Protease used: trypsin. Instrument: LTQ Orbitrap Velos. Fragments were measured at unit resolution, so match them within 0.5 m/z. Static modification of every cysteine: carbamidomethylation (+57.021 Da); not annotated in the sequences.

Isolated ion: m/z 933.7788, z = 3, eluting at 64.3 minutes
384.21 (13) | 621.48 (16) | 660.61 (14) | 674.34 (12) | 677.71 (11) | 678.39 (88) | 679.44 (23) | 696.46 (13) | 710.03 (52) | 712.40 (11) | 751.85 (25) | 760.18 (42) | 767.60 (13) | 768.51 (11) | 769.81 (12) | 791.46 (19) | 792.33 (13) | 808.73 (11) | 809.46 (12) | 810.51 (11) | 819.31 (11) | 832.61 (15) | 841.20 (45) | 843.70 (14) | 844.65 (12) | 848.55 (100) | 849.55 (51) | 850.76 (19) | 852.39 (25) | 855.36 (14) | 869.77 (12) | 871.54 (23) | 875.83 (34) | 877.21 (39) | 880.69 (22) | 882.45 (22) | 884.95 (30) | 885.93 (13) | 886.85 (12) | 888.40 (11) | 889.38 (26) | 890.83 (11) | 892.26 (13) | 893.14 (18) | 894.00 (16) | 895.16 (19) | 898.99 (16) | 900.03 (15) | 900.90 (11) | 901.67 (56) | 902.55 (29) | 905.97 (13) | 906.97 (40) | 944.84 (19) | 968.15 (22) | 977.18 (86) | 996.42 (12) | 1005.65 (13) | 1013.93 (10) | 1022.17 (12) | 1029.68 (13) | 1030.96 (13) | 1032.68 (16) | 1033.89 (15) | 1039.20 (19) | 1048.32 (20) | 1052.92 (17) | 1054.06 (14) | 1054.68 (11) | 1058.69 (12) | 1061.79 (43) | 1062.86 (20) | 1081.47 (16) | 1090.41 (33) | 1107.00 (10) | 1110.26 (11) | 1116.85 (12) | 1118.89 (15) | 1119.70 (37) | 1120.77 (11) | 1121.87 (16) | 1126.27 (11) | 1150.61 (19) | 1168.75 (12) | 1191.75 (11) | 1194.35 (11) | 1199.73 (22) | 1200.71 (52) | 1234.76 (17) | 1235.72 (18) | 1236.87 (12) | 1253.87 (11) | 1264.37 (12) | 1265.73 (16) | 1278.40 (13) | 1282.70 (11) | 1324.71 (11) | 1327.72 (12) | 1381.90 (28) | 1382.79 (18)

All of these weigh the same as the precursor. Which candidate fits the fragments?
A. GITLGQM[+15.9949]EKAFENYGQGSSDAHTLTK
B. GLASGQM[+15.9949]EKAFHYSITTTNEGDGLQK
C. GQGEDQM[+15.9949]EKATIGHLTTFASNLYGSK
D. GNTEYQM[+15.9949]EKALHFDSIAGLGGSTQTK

Result: D, GNTEYQM[+15.9949]EKALHFDSIAGLGGSTQTK.

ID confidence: 98%
Fragment ions: b(4)-H2O (384.21) | y(6) (621.48) | y(7) (678.39) | y(7) isotope (679.44) | b(12)++ (710.03) | y(15)++ (760.18) | y(8) (791.46) | b(14)++ (841.20) | y(9) (848.55) | y(9) isotope (849.55) | y(24)+++ (877.21) | y(11) (1032.68) | b(19)++ (1061.79) | b(20)++ (1090.41) | y(12) (1119.70) | y(12) isotope (1120.77) | b(10)-H2O (1150.61) | y(22)++ (1199.73) | y(13) (1234.76) | y(23)++ (1264.37) | y(14) (1381.90) | y(14) isotope (1382.79)